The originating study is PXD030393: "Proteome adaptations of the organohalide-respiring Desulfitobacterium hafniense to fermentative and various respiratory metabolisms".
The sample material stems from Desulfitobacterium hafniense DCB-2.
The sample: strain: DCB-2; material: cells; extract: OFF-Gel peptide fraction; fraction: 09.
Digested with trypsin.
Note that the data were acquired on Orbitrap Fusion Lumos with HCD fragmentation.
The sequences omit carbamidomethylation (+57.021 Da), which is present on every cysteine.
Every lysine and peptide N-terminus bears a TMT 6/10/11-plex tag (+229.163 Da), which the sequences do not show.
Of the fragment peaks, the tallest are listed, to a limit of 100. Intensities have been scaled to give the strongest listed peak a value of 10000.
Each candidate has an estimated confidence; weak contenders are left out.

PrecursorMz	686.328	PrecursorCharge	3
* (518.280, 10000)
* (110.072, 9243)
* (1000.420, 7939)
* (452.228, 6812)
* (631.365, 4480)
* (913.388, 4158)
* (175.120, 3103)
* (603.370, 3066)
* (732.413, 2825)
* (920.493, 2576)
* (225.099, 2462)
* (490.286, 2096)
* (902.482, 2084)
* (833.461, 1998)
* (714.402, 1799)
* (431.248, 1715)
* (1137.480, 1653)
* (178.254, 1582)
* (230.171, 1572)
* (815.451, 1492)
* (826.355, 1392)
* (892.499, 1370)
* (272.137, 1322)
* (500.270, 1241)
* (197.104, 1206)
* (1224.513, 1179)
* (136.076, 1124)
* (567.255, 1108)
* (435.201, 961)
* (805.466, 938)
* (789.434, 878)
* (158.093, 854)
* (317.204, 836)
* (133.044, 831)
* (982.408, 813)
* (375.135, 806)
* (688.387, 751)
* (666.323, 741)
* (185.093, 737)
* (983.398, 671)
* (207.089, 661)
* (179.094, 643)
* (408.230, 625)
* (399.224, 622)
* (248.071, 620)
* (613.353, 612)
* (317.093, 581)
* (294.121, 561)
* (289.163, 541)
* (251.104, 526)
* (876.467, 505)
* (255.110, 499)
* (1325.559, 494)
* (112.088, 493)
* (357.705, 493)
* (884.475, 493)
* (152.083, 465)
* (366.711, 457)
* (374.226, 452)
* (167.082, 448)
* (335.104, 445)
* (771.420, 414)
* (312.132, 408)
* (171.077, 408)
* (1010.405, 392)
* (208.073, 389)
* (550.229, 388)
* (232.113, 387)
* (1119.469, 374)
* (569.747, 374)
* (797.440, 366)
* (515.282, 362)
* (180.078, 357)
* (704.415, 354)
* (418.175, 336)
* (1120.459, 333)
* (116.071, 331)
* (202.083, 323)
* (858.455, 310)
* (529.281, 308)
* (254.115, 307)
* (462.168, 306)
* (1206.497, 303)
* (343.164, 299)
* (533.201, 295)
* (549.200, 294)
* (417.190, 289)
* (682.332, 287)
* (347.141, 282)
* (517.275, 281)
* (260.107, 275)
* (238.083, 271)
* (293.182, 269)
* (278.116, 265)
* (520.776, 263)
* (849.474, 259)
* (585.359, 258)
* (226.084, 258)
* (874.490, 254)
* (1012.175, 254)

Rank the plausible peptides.
- SGGSITTSHSSCVDYNR (prob. 0.99)

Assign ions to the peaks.
110.07 imm. H; 112.09 imm. R-NH3; 133.04 imm. C(cam); 136.08 imm. Y; 158.09 y1-NH3; 175.12 y1; 197.10 int SH-CO; 202.08 int GGS; 207.09 int SH-H2O; 225.10 int SH; 230.17 whole tag; 232.11 int CV-CO; 248.07 int SC; 260.11 int CV; 272.14 y2-NH3; 278.12 int YN; 289.16 y2; 294.12 int SHS-H2O; 312.13 int SHS; 317.09 int SSC-H2O; 317.20 b1; 335.10 int SSC; 347.14 int SCV; 374.23 b2; 375.14 int CVD; 431.25 b3; 435.20 y3-NH3; 452.23 y3; 462.17 int SCVD; 490.29 a4; 500.27 b4-H2O; 518.28 b4; 529.28 b9++; 550.23 y4-NH3; 567.26 y4; 603.37 a5; 613.35 b5-H2O; 631.37 b5; 666.32 y5; 704.42 a6; 714.40 b6-H2O; 732.41 b6; 805.47 a7; 815.45 b7-H2O; 826.36 y6; 833.46 b7; 892.50 a8; 902.48 b8-H2O; 913.39 y7; 920.49 b8; 982.41 y8-H2O; 983.40 y8-NH3; 1000.42 y8; 1119.47 y9-H2O; 1120.46 y9-NH3; 1137.48 y9; 1206.50 y10-H2O; 1224.51 y10; 1325.56 y11

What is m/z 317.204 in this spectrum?
m/z 317.204 = b1; the first residue (S), charge 1+.

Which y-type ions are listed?
y1, y2, y3, y4, y5, y6, y7, y8, y9, y10 and y11.